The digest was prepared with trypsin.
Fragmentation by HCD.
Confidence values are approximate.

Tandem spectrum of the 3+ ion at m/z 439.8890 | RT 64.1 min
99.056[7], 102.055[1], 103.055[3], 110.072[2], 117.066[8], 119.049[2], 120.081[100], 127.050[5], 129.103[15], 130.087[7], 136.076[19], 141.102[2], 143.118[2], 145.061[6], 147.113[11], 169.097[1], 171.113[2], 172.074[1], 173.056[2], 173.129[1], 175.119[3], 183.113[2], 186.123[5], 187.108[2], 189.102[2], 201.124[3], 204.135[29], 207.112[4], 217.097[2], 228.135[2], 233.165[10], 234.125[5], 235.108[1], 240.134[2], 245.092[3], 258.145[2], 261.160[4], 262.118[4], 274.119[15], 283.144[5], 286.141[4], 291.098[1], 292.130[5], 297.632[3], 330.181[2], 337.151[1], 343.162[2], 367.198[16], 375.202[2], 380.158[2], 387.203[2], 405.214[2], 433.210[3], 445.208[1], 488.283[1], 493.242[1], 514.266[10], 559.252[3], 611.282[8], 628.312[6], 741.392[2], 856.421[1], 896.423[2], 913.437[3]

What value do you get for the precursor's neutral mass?
The neutral mass is 1316.645 Da, from (m/z − 1.00728) × 3.

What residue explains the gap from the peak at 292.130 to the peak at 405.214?
Taking the difference yields 113.084, in agreement with leucine or isoleucine (L/I), residue mass 113.084.

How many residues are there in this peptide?
Residues: 12.

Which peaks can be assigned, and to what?
mz,ion
117.07,a2
120.08,immonium F
127.05,b2-H2O
129.10,y1-H2O
130.09,y1-NH3
136.08,immonium Y
143.12,internal LG-CO
145.06,b2
147.11,y1
171.11,internal LG
173.06,internal GD
186.12,y2-H2O
187.11,y2-NH3
204.14,y2
207.11,internal SF-CO
217.10,internal SF-H2O
228.14,internal LN
233.17,internal FL-CO
234.13,internal NF-CO
235.11,internal SF
261.16,internal FL
262.12,internal NF
274.12,b3-H2O
286.14,internal LGD
292.13,b3
343.16,internal DLN
367.20,y3
375.20,internal LNF
387.20,b4-H2O
405.21,b4
433.21,internal FLGD
514.27,y4
559.25,b6-H2O
611.28,y5-NH3
628.31,y5
741.39,y6
856.42,y7
896.42,y8-NH3
913.44,y8

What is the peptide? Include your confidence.
GSFLGDLNFYGK - 0.99

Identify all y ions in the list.
y1, y2, y3, y4, y5, y6, y7 and y8.